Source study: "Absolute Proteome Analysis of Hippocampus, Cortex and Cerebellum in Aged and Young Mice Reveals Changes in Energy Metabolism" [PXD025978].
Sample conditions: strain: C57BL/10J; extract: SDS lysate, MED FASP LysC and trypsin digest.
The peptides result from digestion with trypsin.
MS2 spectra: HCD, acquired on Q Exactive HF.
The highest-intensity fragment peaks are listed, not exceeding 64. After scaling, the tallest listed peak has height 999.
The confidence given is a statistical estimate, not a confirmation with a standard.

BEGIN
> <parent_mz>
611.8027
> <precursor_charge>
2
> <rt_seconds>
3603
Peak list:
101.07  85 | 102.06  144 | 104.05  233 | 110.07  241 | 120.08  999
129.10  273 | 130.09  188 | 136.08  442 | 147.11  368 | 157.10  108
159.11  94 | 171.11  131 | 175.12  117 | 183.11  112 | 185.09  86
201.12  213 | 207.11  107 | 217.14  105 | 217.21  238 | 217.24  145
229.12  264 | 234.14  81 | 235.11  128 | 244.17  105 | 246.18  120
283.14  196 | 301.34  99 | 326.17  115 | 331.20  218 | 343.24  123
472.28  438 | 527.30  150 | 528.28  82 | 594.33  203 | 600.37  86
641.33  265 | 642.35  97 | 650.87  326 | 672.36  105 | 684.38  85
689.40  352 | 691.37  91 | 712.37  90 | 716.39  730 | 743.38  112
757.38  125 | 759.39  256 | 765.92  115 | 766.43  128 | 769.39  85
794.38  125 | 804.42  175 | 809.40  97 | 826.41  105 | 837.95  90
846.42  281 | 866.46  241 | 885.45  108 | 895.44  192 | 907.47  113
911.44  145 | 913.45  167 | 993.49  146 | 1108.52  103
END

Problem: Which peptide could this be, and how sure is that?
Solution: SPMLCGQYPVK
Confidence in the match: 95%
Competing matches: -

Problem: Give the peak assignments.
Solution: 136.08 = Imm-Y | 147.11 = y1 | 129.10 = y1-H2O | 104.05 = Imm-M | 130.09 = y1-NH3 | 794.38 = y7 | 343.24 = y3 | 246.18 = y2 | 907.47 = y8 | 157.10 = a2 | 691.37 = y6 | 185.09 = b2 | 101.07 = Imm-Q
Probably co-isolated: LDFSSAEPEVK, charge 2, m/z 611.30; its peaks: 229.12 = b2 | 472.28 = y4 | 672.36 = y6 | 759.39 = y7 | 846.42 = y8 | 993.49 = y9 | 1108.52 = y10